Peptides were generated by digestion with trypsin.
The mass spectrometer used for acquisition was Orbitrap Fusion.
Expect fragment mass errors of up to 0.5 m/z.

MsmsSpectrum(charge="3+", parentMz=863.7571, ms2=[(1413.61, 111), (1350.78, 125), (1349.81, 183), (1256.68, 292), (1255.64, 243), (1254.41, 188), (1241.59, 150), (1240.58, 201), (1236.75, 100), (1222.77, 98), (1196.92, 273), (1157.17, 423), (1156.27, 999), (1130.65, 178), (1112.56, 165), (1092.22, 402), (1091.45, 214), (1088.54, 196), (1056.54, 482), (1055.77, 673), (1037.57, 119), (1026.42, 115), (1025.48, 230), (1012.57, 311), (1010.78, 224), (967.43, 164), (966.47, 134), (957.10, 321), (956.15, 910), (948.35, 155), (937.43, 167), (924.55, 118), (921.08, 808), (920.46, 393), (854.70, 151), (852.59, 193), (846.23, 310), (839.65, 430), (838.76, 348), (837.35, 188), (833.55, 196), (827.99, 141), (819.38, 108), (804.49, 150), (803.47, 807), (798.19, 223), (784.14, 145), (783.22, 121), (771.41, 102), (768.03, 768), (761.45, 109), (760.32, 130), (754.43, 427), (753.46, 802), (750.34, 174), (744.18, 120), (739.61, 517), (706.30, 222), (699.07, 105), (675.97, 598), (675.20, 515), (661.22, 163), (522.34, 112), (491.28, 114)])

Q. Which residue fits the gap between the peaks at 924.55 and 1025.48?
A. Here the gap is 100.93, a match for threonine (T) with its residue mass of 101.05.

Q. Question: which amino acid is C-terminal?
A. K (lysine).

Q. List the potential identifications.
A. FMEASLAYAAGKPNITDAEYDALK
Confidence in the match: 99%

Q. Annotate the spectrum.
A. 675.20: y12^2, 739.61: y13^2, 750.34: b7, 768.03: y14^2, 783.22: b15^2, 803.47: y15^2, 833.55: b16^2, 838.76: y16^2, 920.46: y17^2, 924.55: y8, 956.15: y18^2, 966.47: b9-18, 1012.57: y19^2, 1025.48: y9, 1026.42: y9+i, 1037.57: b10-18, 1055.77: y20^2 or b10, 1091.45: y21^2, 1112.56: b11, 1156.27: y22^2, 1240.58: b12, 1241.59: b12+i, 1349.81: y12, 1350.78: y12+i

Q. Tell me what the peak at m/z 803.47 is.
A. That's y15^2 at m/z 803.47, in other words the last 15 residues (AGKPNITDAEYDALK), charge 2+.

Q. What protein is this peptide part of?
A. PGR5-like protein 1A, chloroplastic (KP509_16G020700, A0A8T2SX65), residues 157 to 180.

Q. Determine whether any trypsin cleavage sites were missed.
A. No, none.